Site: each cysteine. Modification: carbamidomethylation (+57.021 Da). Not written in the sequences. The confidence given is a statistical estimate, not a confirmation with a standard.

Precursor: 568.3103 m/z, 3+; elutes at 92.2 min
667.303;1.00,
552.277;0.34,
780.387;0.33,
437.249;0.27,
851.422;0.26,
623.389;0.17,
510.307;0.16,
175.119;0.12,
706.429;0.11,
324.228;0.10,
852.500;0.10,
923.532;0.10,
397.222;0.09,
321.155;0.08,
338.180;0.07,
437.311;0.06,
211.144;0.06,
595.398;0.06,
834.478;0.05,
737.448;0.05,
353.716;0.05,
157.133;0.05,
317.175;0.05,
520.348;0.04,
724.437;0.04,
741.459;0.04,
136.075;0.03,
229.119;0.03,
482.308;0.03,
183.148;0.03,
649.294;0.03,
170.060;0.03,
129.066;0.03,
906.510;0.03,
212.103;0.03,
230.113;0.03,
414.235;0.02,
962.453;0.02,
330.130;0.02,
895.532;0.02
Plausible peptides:
* WPIIITQAIDDVYR	99%
Mods: none
Share of listed intensity explained: 92%
Bond coverage: 11 of 13
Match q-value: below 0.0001
Protein match: Sugar phosphate phosphatase (SMACR_08203, A0A8S8ZD29)
Residues: 27-40
Fragment ions:
175.119 y1
338.180 y2
437.249 y3
552.277 y4
667.303 y5
780.387 y6
851.422 y7
397.222 b3
510.307 b4
623.389 b5
724.437 b6
852.500 b7
923.532 b8
321.155 y2-NH3
649.294 y5-H2O
962.453 y8-NH3
706.429 b6-H2O
834.478 b7-H2O
906.510 b8-NH3
482.308 a4
595.398 a5
895.532 a8
183.148 int. PI-CO
211.144 int. PI
212.103 int. TQ-H2O
229.119 int. ID
230.113 int. TQ
324.228 int. PII
330.130 int. DDV
414.235 int. ITQA
437.311 int. PIII
136.075 Imm-Y

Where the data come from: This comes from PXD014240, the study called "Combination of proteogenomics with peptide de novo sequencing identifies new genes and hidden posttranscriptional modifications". The sample is from Sordaria macrospora. Recorded for this sample: strain: R19027 (wild type); genotype: wild type; genome: PRJNA391581; material: mycelium; time: 7 days; medium: BMM liquid medium; method: trypsin digestion, pH 8. Digestion enzyme: trypsin.